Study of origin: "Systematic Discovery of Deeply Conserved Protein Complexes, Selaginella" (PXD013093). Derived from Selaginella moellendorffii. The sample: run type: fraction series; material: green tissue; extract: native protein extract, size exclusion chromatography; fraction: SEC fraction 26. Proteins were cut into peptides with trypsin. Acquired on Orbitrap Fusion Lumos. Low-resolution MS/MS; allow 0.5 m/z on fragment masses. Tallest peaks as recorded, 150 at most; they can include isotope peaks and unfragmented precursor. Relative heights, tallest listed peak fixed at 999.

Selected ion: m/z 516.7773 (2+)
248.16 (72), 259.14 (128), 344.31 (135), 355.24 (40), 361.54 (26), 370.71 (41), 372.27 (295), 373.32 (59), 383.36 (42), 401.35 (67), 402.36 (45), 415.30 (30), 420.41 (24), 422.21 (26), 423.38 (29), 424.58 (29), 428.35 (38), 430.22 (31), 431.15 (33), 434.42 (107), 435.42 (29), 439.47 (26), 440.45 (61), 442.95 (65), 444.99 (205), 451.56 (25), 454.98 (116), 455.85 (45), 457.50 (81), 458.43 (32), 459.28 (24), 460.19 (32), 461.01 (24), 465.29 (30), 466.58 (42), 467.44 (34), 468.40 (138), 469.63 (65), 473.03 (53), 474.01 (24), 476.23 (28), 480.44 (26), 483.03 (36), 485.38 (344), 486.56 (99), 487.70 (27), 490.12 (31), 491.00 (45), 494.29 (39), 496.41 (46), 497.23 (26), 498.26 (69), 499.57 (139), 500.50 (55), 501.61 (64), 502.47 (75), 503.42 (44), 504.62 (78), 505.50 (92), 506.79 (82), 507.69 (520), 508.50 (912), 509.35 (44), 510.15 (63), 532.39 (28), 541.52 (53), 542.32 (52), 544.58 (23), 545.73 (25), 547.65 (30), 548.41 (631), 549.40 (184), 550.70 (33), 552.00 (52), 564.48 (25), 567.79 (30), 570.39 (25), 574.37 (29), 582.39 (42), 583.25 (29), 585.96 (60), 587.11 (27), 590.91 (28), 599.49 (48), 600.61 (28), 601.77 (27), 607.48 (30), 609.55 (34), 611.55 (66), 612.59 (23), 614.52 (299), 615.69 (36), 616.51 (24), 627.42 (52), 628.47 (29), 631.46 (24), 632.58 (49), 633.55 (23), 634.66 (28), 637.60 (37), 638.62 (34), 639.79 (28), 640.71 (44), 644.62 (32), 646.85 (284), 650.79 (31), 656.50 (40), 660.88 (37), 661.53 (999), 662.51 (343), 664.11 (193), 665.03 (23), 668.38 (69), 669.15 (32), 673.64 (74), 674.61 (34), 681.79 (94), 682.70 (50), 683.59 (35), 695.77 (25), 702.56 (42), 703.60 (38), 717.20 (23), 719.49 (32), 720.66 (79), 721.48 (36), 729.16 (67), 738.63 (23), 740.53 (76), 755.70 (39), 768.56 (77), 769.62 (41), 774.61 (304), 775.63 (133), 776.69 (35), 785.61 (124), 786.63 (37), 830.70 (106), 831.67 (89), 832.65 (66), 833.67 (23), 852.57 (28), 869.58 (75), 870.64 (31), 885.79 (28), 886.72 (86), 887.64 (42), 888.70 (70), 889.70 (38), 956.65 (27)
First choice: SGNLINWTK, 99%
Molecular formula: C46H73N13O14
Monoisotopic mass: 1031.5400 Da
Intensity explained: 41%
Bonds covered: 6 of 8
Neutral mass: 1031.540 Da
Annotated peaks: 259.14 (b3); 344.31 (a4); 355.24 (b4-NH3); 372.27 (b4); 373.32 (b4 isotope); 434.42 (y3); 435.42 (y3 isotope); 444.99 (y7²⁺); 468.40 (b5-NH3); 485.38 (b5); 486.56 (b5 isotope); 507.69 (precursor-H2O²⁺); 548.41 (y4); 549.40 (y4 isotope); 582.39 (b6-NH3); 599.49 (b6); 661.53 (y5); 662.51 (y5 isotope); 774.61 (y6); 775.63 (y6 isotope); 785.61 (b7); 786.63 (b7 isotope); 869.58 (b8-NH3)